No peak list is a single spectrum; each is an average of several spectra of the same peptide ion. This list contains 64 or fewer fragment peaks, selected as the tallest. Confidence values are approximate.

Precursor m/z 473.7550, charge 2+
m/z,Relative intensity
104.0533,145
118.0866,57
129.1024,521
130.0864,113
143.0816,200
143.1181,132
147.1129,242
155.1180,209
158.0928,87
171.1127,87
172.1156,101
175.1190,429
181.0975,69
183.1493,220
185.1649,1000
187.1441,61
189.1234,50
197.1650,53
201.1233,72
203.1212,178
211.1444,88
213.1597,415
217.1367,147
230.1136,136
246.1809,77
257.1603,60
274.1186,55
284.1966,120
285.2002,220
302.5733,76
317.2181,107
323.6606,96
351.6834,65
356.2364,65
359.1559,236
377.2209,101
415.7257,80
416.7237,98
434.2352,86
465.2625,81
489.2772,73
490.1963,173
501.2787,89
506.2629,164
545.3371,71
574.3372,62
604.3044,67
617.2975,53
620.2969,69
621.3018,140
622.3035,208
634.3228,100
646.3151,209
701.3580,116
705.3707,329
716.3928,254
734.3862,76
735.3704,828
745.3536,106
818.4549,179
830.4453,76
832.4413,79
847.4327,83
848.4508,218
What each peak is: 147.1129 -> y1 +K | 317.2181 -> y3 +GL | 716.3928 -> y7 | 847.4327 -> y8 +M | 129.1024 -> y1-H2O | 130.0864 -> y1-NH3 | 203.1212 -> a2 | 104.0533 -> imm(M)
ID: VMGNEVGLK
Match confidence: 90%
PTMs: none
Formula: C40H71N11O13S
Intensity explained: 16%
Backbone bonds with an ion: 4 of 8
Protein match: Cellulose synthase catalytic subunit [UDP-forming] (bcsA, P37653)
Taxon: Escherichia coli
Order taken from the database: G3-V6, G7-L8

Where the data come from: Species sampled: Escherichia coli. The peptide ions were fragmented by HCD.